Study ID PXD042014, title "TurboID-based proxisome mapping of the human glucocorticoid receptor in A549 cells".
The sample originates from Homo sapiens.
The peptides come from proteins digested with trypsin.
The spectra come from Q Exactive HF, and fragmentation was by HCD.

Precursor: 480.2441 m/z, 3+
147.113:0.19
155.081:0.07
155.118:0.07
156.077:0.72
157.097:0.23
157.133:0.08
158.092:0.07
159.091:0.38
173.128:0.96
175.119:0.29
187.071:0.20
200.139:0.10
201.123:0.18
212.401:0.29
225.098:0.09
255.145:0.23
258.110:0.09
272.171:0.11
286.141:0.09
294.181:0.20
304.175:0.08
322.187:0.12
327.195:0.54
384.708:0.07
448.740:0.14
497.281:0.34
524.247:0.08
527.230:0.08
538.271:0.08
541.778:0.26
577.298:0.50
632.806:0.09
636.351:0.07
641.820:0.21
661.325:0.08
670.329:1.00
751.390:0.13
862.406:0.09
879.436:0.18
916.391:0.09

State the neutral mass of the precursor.
Using (m/z − 1.00728) × 3, the mass is 1437.710 Da.

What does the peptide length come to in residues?
The peptide has 13 residues.

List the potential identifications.
VGEAWQDRPGAPR (prob. 99%)

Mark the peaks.
* 155.081 = PG internal
* 157.097 = b2
* 158.092 = y1-NH3
* 159.091 = immonium W
* 175.119 = y1
* 187.071 = GE internal
* 255.145 = y2-NH3
* 258.110 = GEA internal
* 272.171 = y2
* 286.141 = b3
* 327.195 = y6^2
* 384.708 = y7^2
* 448.740 = y8^2
* 497.281 = y5
* 541.778 = y9^2
* 577.298 = y10^2
* 632.806 = b12^2
* 636.351 = y6-NH3
* 641.820 = y11^2
* 661.325 = y12-H2O^2
* 670.329 = y12^2
* 751.390 = y7-NH3
* 879.436 = y8-NH3

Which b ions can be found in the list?
b2, b3 and b12.

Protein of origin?
Zinc finger protein 185 (ZNF185, O15231), residues 483 to 495.